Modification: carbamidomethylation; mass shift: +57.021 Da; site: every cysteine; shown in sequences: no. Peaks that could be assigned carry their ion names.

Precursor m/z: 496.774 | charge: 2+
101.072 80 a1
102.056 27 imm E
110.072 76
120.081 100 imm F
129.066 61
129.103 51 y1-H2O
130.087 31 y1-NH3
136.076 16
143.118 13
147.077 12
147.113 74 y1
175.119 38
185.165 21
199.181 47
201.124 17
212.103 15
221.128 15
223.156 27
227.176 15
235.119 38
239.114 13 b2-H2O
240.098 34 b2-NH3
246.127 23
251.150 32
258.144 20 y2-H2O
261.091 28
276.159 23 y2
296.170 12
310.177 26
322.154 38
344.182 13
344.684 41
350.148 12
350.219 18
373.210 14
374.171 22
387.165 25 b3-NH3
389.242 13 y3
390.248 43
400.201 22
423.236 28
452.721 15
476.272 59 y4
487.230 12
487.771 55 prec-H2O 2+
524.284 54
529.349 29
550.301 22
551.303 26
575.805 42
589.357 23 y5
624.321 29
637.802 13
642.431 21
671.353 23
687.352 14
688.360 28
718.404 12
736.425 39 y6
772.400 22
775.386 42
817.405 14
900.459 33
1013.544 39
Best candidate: QQFLSLEK
P(correct): 99%
Modified residues: none
Formula: C45H73N11O14
Explained intensity: 34%
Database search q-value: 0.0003
Protein match: Mitotic interactor and substrate of PLK1 (Misp, Q9D279)
Species: Mus musculus
Measured neutral mass: 991.533 Da

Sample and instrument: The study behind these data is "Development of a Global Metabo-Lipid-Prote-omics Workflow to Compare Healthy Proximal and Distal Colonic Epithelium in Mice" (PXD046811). Source organism: Mus musculus. Recorded for this sample: genotype: wild type; health: healthy. Proteins were proteolysed with trypsin. Acquisition: HCD on Q Exactive HF-X.